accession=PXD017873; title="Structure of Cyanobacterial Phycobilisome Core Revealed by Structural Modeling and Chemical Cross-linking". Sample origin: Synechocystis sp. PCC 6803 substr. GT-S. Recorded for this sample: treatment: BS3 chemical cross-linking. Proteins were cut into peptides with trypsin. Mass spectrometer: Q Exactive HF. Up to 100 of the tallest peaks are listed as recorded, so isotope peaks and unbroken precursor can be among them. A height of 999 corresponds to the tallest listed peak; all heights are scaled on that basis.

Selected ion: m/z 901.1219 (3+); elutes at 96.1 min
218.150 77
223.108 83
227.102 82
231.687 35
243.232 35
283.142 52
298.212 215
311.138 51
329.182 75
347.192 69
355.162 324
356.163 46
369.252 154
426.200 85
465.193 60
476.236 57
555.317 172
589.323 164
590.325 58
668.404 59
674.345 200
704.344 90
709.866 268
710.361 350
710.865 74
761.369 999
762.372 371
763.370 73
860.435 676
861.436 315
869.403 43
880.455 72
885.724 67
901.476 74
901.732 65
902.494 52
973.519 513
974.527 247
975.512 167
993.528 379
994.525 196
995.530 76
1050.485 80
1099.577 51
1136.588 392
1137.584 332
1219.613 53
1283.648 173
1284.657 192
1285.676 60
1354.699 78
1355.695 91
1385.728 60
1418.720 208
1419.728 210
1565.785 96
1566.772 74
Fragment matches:
m/z 761.369: y7
m/z 860.435: y8
m/z 973.519: y9
m/z 1136.588: y10
m/z 993.528: b10
m/z 762.372: y7 13C
m/z 1137.584: y10 13C
m/z 355.162: int. PEQ
m/z 861.436: y8 13C
m/z 974.527: y9 13C
m/z 298.212: b3
m/z 1419.728: b14 13C
m/z 1418.720: b14
m/z 994.525: b10 13C
m/z 1284.657: y11 13C
m/z 1283.648: y11
m/z 555.317: b6
m/z 975.512: b10-H2O
m/z 589.323: y5
m/z 369.252: b4
m/z 1565.785: b15
m/z 1355.695: y12 13C
m/z 704.344: y6
m/z 426.200: int. PEQA
m/z 227.102: int. PE
m/z 1354.699: y12
m/z 218.150: y2
m/z 995.530: b10 13C2
m/z 329.182: y3-H2O
m/z 763.370: y7 13C2
m/z 880.455: b9
m/z 347.192: y3
m/z 668.404: b7
m/z 590.325: y5 13C
m/z 476.236: y4
m/z 1219.613: b12
m/z 283.142: int. FY-CO
m/z 311.138: int. FY
m/z 356.163: int. PEQ 13C
Suggested sequence: AILAGELD(-h2o)DLPEQAFYLVGDIEEAK, low; or AILAGELDD(-h2o)LPEQAFYLVGDIEEAK, low
Species: Synechocystis sp.
Measured neutral mass: 2700.344 Da